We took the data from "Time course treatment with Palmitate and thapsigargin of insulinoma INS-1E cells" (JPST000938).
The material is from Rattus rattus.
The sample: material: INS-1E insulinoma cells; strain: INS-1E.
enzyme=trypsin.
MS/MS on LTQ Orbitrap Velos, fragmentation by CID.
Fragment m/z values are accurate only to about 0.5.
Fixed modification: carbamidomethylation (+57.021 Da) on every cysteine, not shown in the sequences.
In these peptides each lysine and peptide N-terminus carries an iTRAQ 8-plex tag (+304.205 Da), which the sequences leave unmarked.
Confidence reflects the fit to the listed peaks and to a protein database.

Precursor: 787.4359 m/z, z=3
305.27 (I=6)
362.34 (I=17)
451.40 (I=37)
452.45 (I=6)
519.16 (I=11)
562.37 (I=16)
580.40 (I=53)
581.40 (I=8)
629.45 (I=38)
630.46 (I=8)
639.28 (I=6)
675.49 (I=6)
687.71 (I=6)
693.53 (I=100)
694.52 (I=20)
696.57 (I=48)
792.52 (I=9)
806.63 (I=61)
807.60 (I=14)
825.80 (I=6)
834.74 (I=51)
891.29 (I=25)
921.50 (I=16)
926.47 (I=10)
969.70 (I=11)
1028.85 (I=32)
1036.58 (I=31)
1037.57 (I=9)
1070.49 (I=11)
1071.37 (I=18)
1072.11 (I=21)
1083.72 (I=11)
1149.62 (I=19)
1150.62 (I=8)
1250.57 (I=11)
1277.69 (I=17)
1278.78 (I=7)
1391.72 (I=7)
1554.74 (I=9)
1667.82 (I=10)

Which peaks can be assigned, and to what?
b1+ (362.34); y1+ (451.40); y1+ isotope (452.45); b7++ (519.16); y2-H2O+ (562.37); y2+ (580.40); y2+ isotope (581.40); b4+ (629.45); b9++ (639.28); y3-H2O+ (675.49); b10-H2O++ (687.71); y3+ (693.53); y3+ isotope (694.52); b10++ (696.57); b5+ (792.52); y4+ (806.63); y4+ isotope (807.60); b12++ (834.74); b13++ (891.29); b6+ (921.50); y5+ (969.70); b7+ (1036.58); b7+ isotope (1037.57); y6+ (1083.72); b8+ (1149.62); b8+ isotope (1150.62); b9+ (1277.69); b9+ isotope (1278.78); b10+ (1391.72); b11+ (1554.74); b12+ (1667.82)

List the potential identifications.
GPGIYEDLQNYILEK
Estimated probability: 0.99
Lower-ranked matches: none

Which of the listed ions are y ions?
y1, y2, y3, y4, y5 and y6.

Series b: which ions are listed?
b1, b4, b5, b6, b7, b8, b9, b10, b11, b12 and b13.

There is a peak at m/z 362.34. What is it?
That peak, m/z 362.34, is b1+: the first residue (G), charge 1+.

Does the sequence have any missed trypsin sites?
Missed sites: 0.